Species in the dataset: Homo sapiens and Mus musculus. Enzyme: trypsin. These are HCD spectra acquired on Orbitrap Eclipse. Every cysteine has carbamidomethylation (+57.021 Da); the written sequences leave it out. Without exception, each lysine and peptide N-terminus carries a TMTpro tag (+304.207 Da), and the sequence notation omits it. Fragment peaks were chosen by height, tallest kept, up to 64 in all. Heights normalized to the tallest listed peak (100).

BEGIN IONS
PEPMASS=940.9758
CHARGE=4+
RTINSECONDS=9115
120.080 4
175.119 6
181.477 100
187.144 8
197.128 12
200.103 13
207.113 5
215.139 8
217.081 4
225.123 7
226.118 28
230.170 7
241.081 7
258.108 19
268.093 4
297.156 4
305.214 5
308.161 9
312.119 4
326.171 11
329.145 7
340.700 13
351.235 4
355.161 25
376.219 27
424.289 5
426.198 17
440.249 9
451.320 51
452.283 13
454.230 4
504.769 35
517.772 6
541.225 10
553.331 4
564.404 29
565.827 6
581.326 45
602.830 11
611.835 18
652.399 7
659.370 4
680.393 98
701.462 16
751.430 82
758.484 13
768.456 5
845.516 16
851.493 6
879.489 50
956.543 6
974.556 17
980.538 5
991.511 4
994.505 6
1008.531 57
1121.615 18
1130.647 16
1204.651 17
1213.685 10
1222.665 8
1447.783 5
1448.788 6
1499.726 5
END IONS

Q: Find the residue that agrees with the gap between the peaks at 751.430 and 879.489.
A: The interval measures 128.059 and matches glutamine (Q), residue mass 128.059.

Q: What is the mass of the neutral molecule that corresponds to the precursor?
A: Using (m/z − 1.00728) × 4, the mass is 3759.874 Da.

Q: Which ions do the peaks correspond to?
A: 451.320 is y1 +K | 564.404 is y2 +I | 701.462 is y3 +H | 351.235 is y3²⁺ | 758.484 is y4 +G | 845.516 is y5 +S | 974.556 is y6 +E | 1130.647 is y8 +GV | 565.827 is y8²⁺ | 452.283 is b1 +F | 581.326 is b2 +E | 680.393 is b3 +V | 751.430 is b4 +A | 879.489 is b5 +Q | 1008.531 is b6 +E | 1121.615 is b7 +L | 1222.665 is b8 +T | 956.543 is y6-H2O | 1213.685 is y9-CH4SO | 1447.783 is y11-CH4SO | 991.511 is b6-NH3 | 1204.651 is b8-H2O | 424.289 is a1 | 553.331 is a2 | 652.399 is a3 | 851.493 is a5 | 980.538 is a6 | 187.144 is internal LT-CO | 197.128 is internal LT-H2O | 200.103 is internal AQ | 215.139 is internal LT | 217.081 is internal SE | 226.118 is internal PQ | 258.108 is internal QE | 297.156 is internal APQ | 329.145 is internal AQE | 355.161 is internal PQE | 426.198 is internal EAPQ | 541.225 is internal PQEAD | 120.080 is immonium F | 305.214 is cleaved tag | 1448.788 is y11-CH4SO+i

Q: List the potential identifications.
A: FEVAQELTLSSEAPQEADSFM[Oxidation]GVESGHIK
P(correct): 99%
Alternatives: n/a

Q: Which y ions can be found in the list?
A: y1, y2, y3, y4, y5, y6 and y8.

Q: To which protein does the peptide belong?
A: Microtubule-associated protein 2 (Map2, P20357, Mus musculus), residues 1078 to 1106.